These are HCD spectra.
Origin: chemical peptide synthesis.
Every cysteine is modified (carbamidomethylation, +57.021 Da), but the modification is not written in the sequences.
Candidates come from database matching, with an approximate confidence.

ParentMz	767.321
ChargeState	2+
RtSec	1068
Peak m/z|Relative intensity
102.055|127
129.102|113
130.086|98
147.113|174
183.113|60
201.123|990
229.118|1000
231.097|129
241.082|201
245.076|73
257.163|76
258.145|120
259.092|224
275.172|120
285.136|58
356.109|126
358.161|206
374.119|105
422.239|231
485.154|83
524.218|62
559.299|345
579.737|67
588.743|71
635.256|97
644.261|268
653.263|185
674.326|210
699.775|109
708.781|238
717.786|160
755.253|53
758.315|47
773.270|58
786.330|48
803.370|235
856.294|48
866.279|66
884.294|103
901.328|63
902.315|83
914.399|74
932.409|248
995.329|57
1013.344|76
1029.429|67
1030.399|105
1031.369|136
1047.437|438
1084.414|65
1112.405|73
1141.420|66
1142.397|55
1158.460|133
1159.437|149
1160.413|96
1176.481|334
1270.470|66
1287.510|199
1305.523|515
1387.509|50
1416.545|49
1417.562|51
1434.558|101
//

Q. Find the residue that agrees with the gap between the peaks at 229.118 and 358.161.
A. A gap of 129.043 fits glutamate (E), residue mass 129.043.

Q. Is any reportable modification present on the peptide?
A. Negative.

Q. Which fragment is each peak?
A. y1 +K = 147.113, y2 +Q = 275.172, y3 +F = 422.239, y4 +H = 559.299, y5 +D = 674.326, y6 +E = 803.370, y7 +E = 932.409, y8 +D = 1047.437, y8++ = 524.218, y9 +E = 1176.481, y9++ = 588.743, y10 +E = 1305.523, y10++ = 653.263, y11 +E = 1434.558, y11++ = 717.786, b2 +VE = 229.118, b3 +E = 358.161, b9 = 1112.405, y1-H2O = 129.102, y1-NH3 = 130.086, y2-H2O = 257.163, y2-NH3 = 258.145, y7-H2O = 914.399, y8-H2O = 1029.429, y9-H2O = 1158.460, y9-H2O++ = 579.737, y10-H2O = 1287.510, y10-H2O++ = 644.261, y11-H2O = 1416.545, y11-H2O++ = 708.781, a2 = 201.123, a9 = 1084.414, precursor-H2O++ = 758.315, internal EE-CO = 231.097, internal EE-H2O = 241.082, internal ED = 245.076, internal EE = 259.092, internal HF = 285.136, internal EED-H2O = 356.109, internal EED = 374.119, imm E = 102.055

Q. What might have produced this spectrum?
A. VEEEDEEDHFQK
Match confidence: firm, 99%

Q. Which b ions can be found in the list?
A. b2, b3 and b9.

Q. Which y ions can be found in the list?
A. y1, y2, y3, y4, y5, y6, y7, y8, y9, y10 and y11.

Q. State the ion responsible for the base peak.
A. The peak at m/z 229.118 is assigned to b2, which represents the first 2 residues (VE), charge 1+.